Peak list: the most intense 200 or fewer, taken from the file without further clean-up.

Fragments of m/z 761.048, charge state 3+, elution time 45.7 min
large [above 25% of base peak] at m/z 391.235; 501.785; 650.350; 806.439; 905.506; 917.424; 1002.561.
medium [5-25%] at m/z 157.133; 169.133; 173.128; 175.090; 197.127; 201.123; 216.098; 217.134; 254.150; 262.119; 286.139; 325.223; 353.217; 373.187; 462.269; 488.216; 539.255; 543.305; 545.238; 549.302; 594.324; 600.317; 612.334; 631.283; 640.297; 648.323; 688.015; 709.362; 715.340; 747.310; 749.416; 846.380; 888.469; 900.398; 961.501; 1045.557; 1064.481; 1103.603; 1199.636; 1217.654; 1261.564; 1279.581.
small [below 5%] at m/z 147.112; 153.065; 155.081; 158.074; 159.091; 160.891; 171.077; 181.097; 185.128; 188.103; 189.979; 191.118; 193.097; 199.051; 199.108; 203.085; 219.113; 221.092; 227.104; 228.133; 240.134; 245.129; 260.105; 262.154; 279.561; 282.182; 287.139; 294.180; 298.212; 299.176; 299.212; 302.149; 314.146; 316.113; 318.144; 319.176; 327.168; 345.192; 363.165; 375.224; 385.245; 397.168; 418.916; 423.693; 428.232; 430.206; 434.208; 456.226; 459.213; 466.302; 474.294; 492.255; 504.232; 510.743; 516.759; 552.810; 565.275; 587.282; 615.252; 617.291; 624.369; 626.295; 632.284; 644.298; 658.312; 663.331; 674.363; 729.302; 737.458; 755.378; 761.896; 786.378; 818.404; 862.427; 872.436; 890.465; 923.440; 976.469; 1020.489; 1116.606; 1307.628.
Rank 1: MAGPFQDVAFNTPVGVTSAPFK
Confidence: near certain
PTMs: none
Cleavages seen: 18 of 21
Protein: Peptidyl-prolyl cis-trans isomerase (At1g26550, A0A178WE75)
Measured neutral mass: 2280.122 Da
Assignments:
* 147.11 = y1+
* 155.08 = internal GP
* 169.13 = internal PV-CO
* 173.13 = internal VT-CO
* 175.09 = a2+
* 181.10 = internal TP-H2O
* 188.10 = internal NT-CO
* 191.12 = internal AF-CO
* 197.13 = internal PV
* 199.11 = internal TP
* 201.12 = internal VT
* 203.09 = b2+
* 216.10 = internal NT
* 217.13 = internal PF-CO
* 219.11 = internal AF
* 245.13 = internal PF
* 254.15 = internal PVG
* 260.11 = b3+
* 262.12 = internal FN
* 286.14 = internal DVA
* 294.18 = y2+
* 302.15 = internal GPF
* 353.22 = internal PVGV
* 363.17 = internal FNT
* 373.19 = internal PFQ
* 391.24 = y3+
* 430.21 = internal GPFQ
* 462.27 = y4+
* 488.22 = internal PFQD
* 501.79 = y10++
* 504.23 = b5+
* 543.31 = y11-H2O++
* 549.30 = y5+
* 587.28 = internal PFQDV
* 600.32 = y12-H2O++
* 615.25 = b6-NH3+
* 650.35 = y6+
* 729.30 = b7-H2O+
* 747.31 = b7+
* 749.42 = y7+
* 755.38 = precursor-NH3+++
* 806.44 = y8+
* 846.38 = b8+
* 888.47 = y9-NH3+
* 900.40 = b9-NH3+
* 905.51 = y9+
* 917.42 = b9+
* 1002.56 = y10+
* 1064.48 = b10+
* 1103.60 = y11+
* 1199.64 = y12-H2O+
* 1217.65 = y12+
* 1261.56 = b12-H2O+
* 1279.58 = b12+
Probable second peptide in the scan: ALLSPAALIAQNAGVEGEVVVEK (3+, m/z 760.09): b2+ 185.13, b3+ 298.21, y3+ 375.22, b4+ 385.25, y4+ 474.29, b7+ 624.37, b8+ 737.46

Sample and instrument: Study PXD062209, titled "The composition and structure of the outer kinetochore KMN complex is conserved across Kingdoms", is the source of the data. organism=Arabidopsis thaliana. The sample: material: cell suspension culture; extract: GSrhino affinity purification, on-bead digest. The protease used was trypsin. Instrument: Q Exactive.